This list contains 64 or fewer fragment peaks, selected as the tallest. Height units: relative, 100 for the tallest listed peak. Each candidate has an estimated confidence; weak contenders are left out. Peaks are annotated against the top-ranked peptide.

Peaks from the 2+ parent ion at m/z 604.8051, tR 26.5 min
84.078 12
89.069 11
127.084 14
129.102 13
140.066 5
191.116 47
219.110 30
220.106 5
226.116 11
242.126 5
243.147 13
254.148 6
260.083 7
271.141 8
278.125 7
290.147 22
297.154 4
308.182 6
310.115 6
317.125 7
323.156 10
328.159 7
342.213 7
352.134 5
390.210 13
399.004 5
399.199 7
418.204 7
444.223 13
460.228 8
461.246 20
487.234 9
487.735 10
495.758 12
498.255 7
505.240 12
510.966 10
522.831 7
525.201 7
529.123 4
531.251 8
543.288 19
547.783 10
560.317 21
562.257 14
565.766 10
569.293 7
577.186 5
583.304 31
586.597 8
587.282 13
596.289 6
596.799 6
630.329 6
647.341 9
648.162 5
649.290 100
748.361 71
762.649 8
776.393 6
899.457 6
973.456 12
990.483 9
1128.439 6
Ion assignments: 390.210 y3 +TNR, 505.240 y4 +D, 562.257 y5 +G, 649.290 y6 +S, 748.361 y7 +V, 460.228 y8++ +K(+43.01), 990.483 y9 +A, 495.758 y9++, 569.293 y10++ +F, 219.110 b2 +AF, 290.147 b3 +A, 461.246 b4 +K(+43.01), 560.317 b5 +V, 647.341 b6 +S, 487.234 y4-H2O, 973.456 y9-NH3, 444.223 b4-NH3, 543.288 b5-NH3, 630.329 b6-NH3, 191.116 a2, 596.289 prec-NH3++, 342.213 AK(+43.01)V internal
Possible identities:
1. AFAK(+43.01)VSGDTNR: 90%
PTMs: carbamylation on K4 | Monoisotopic mass: 1207.5945 Da | Mass error: +0.9 ppm | Share of listed intensity explained: 57% | Backbone bonds with an ion: 8 of 10 | Neutral mass: 1207.596 Da | Residues the ladder does not order: T9-R11

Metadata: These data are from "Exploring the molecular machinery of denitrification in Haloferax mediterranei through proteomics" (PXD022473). The sample was prepared from Haloferax mediterranei ATCC 33500. The sample: strain: R-4 (ATCC 33500); material: membrane fraction (detergent micelles); genotype: wild type; treatment: anaerobic with 50 mM nitrate (denitrifying); time: 6 days anaerobic incubation; medium: 20% salt water with 0.5% yeast extract; extract: Triton X-100 solubilised membrane proteins; method: reversed-phase peptide LC, positive ESI QTOF, Auto MS/MS. Protease: trypsin. The spectra were recorded with CID fragmentation.